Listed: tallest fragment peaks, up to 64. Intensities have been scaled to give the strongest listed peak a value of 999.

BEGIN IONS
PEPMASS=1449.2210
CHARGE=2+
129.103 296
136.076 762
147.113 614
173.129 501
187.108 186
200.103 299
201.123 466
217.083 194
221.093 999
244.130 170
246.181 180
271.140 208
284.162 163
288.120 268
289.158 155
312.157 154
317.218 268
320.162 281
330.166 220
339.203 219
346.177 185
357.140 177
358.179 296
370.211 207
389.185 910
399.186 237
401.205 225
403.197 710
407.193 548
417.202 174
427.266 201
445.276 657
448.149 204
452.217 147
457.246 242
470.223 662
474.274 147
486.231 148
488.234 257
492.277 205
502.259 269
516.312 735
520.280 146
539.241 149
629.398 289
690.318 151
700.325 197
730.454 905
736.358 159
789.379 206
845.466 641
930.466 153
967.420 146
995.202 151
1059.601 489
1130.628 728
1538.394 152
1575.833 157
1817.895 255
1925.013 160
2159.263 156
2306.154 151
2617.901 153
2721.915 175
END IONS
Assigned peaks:
| m/z | ion |
|---|---|
| 129.103 | y1-H2O |
| 136.076 | imm. Y |
| 147.113 | y1 |
| 173.129 | internal SI-CO |
| 187.108 | internal VS |
| 200.103 | internal AQ |
| 201.123 | internal SI |
| 217.083 | internal TD |
| 221.093 | b2 |
| 244.130 | internal GVS |
| 246.181 | y2 |
| 271.140 | internal AQA |
| 288.120 | internal TDA |
| 312.157 | internal ITD-H2O |
| 317.218 | y3 |
| 320.162 | b3 |
| 330.166 | internal ITD |
| 370.211 | internal AQAV |
| 389.185 | b4-H2O |
| 401.205 | internal ITDA |
| 407.193 | b4 |
| 427.266 | y4-H2O |
| 445.276 | y4 |
| 448.149 | internal TDAC(cam) |
| 486.231 | internal IGWE |
| 502.259 | b5-H2O |
| 516.312 | y5 |
| 520.280 | b5 |
| 629.398 | y6 |
| 730.454 | y7 |
| 736.358 | b7 |
| 789.379 | b8-H2O |
| 845.466 | y8 |
| 967.420 | b9 |
| 1059.601 | y10 |
| 1130.628 | y11 |
| 1817.895 | y17 |
Possible peptides:
1. YGVSITDAC(cam)IGWEDTVATLDTLAQAVK (0.99)
Calculated monoisotopic mass: 2896.4164 Da | Matched intensity: 71% | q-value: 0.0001 | From protein: Phospho-2-dehydro-3-deoxyheptonate aldolase (aro-7, Q7SCQ0) | Protein's organism: Neurospora crassa | Order not fixed by the main ion series: Y1-G2, T6-D7, A8-C9, G11-V16, T18-L19

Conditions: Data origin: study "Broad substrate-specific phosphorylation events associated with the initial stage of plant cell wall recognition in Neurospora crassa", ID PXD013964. The sample under study is from Neurospora crassa. The digest was prepared with trypsin. Spectrometer: Q Exactive.